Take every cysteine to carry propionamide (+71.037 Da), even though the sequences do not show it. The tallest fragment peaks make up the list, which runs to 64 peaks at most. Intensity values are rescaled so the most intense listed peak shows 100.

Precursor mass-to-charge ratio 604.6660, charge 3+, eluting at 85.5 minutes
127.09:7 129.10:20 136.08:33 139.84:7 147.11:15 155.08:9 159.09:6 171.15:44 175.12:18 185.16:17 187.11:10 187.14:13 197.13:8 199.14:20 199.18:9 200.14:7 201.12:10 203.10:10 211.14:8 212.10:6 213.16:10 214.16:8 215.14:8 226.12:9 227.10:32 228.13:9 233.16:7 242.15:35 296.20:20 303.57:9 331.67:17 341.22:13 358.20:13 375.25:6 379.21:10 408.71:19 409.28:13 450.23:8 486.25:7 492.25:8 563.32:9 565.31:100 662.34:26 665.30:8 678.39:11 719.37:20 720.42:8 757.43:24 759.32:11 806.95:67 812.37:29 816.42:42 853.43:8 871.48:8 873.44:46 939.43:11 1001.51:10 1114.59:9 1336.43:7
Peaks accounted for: 175.12: y1; 379.21: y3; 662.34: y5; 331.67: y5++; 719.37: y6; 816.42: y7; 408.71: y7++; 873.44: y8; 1001.51: y9; 1114.59: y10; 358.20: b3; 486.25: b4; 227.10: b2-H2O; 212.10: internal GPG; 341.22: internal QIV; 159.09: imm W
Best match: (ac)-TTLQIVLQGPGPWGFR
Probability correct: 99%
Molecular formula: C85H130N22O22; Mass error: +1.7 ppm; Intensity explained: 30%; Protein: PDZ and LIM domain protein 1 (PDLIM1, Q5E9E1); Residues: 2-17; Organism: Bos taurus; Order not shown by the fragments: T1-L3, I5-V6, P12-W13, G14-F15

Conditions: Species: Bos taurus. Conditions of this sample: strain: German Holstein; material: kidney cortex and medulla; medium: total mixed ration, 15% crude protein. Proteins were proteolysed with trypsin. The measurements were made on Q Exactive HF.